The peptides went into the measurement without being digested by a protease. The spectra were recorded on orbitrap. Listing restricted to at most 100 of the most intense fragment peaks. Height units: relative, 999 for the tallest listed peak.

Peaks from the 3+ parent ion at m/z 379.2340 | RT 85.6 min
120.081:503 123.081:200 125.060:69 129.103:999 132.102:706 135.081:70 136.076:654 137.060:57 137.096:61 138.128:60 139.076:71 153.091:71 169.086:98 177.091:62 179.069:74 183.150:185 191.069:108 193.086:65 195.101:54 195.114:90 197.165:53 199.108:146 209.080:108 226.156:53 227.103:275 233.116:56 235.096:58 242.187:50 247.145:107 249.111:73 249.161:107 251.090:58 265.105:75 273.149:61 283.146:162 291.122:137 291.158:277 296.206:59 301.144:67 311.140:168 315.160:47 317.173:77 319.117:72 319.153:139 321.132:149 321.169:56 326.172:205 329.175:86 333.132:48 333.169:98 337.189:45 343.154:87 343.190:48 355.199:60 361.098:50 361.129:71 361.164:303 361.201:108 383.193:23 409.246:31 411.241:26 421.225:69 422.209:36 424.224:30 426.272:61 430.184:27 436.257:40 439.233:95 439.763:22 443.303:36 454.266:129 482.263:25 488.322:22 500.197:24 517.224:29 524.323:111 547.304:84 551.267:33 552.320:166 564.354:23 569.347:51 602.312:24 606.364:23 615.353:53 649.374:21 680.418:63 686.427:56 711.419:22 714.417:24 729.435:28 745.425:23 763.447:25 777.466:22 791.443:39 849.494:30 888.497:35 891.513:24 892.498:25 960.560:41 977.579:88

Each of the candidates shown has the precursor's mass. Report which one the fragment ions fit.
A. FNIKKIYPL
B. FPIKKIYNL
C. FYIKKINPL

FYIKKINPL (C). b and y ions that find a matching peak: 2 for A, 1 for B and 5 for C.

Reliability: 98%
Ions assigned:
immonium F	120.081
y1	132.102
immonium Y	136.076
a2	283.146
b2	311.140
y3-NH3	326.172
b3	424.224
a4	524.323
b4	552.320
b5	680.418